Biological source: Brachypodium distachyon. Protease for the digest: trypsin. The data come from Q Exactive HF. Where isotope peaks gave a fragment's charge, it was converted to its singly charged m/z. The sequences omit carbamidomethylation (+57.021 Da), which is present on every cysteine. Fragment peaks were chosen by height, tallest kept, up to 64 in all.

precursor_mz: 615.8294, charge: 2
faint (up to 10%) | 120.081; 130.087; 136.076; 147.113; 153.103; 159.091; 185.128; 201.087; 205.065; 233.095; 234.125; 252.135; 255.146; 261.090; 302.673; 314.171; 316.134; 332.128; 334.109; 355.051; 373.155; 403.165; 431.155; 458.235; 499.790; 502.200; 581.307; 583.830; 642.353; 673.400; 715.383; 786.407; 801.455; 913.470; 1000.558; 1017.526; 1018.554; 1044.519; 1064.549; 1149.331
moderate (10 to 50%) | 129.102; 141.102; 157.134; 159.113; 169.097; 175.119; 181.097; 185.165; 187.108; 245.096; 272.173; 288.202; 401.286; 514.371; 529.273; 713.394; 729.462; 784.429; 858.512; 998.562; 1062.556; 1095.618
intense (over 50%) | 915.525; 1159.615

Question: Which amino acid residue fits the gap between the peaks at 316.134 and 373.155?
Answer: The gap equals 57.021 and corresponds to glycine (G), which has a residue mass of 57.021.

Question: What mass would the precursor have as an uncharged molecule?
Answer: It is 1229.644 Da, since (m/z − 1.00728) × 2 gives that value.

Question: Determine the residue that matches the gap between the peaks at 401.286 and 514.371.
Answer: Observed 113.085, residue mass 113.084, matched to leucine or isoleucine (L/I).

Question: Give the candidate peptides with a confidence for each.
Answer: APM[Oxidation]GENTILLR
Confidence: 0.99

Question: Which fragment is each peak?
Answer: {"915.525": "y8", "1159.615": "y10", "998.562": "y9-CH4SO", "141.102": "a2", "175.119": "y1", "729.462": "y6", "1062.556": "y9", "1095.618": "y10-CH4SO", "169.097": "b2", "401.286": "y3", "245.096": "int(PM[Oxidation])", "858.512": "y7", "288.202": "y2", "514.371": "y4", "583.830": "precursor-CH4SO++", "205.065": "int(M[Oxidation]G)", "252.135": "b3-CH4SO", "316.134": "b3", "502.200": "b5", "334.109": "int(M[Oxidation]GE)", "373.155": "b4"}

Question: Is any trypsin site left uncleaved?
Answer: Missed sites: 0.

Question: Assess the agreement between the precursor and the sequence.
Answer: theoretical_mz=615.8292; error=+0.4 ppm.